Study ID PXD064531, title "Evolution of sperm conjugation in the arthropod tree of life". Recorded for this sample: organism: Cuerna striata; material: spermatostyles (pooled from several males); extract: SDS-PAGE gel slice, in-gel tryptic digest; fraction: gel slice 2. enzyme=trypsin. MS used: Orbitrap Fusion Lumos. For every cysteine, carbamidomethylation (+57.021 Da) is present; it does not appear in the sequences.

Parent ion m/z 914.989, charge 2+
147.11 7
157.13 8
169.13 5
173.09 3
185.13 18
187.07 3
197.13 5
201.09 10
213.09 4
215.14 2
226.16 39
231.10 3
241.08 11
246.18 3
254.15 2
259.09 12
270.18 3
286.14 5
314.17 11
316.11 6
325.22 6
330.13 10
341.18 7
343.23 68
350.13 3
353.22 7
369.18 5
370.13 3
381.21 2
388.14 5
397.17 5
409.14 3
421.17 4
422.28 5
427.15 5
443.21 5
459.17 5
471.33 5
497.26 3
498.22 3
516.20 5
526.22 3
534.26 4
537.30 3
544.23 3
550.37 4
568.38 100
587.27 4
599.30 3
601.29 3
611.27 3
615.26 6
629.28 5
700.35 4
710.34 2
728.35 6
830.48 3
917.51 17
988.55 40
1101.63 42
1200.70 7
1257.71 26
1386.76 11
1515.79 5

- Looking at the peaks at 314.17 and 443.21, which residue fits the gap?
  Peak-to-peak difference 129.04; matches glutamate (E), residue mass 129.04.

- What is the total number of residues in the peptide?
  A total of 17 residues.

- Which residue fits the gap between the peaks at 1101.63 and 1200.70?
  The spacing of 99.07 matches valine (V), whose residue mass is 99.07.

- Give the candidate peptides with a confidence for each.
  IAEEEGVIASFDPKPVK (high)

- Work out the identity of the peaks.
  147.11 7 unassigned
157.13 8 a2
169.13 5 internal PV-CO
173.09 3 internal AE-CO
185.13 18 b2
187.07 3 internal EG
197.13 5 internal PV
201.09 10 internal AE
213.09 4 internal DP
215.14 2 unassigned
226.16 39 internal PK
231.10 3 internal EE-CO
241.08 11 internal EE-H2O
246.18 3 y2
254.15 2 unassigned
259.09 12 internal EE
270.18 3 internal GVI
286.14 5 internal EGV
314.17 11 b3
316.11 6 internal EEG
325.22 6 y3-H2O
330.13 10 internal AEE
341.18 7 internal DPK
343.23 68 y3
350.13 3 internal SFD
353.22 7 unassigned
369.18 5 unassigned
370.13 3 internal EEE-H2O
381.21 2 unassigned
388.14 5 internal EEE
397.17 5 unassigned
409.14 3 unassigned
421.17 4 internal ASFD
422.28 5 internal PKPV
427.15 5 unassigned
443.21 5 b4
459.17 5 internal AEEE
471.33 5 y4
497.26 3 unassigned
498.22 3 unassigned
516.20 5 unassigned
526.22 3 unassigned
534.26 4 unassigned
537.30 3 unassigned
544.23 3 unassigned
550.37 4 unassigned
568.38 100 y5
587.27 4 unassigned
599.30 3 unassigned
601.29 3 a6
611.27 3 b6-H2O
615.26 6 unassigned
629.28 5 b6
700.35 4 a7
710.34 2 b7-H2O
728.35 6 b7
830.48 3 y7
917.51 17 y8
988.55 40 y9
1101.63 42 y10
1200.70 7 y11
1257.71 26 y12
1386.76 11 y13
1515.79 5 y14

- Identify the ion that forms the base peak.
  The annotation at m/z 568.38 is y5, which stands for the last 5 residues (PKPVK), charge 1+.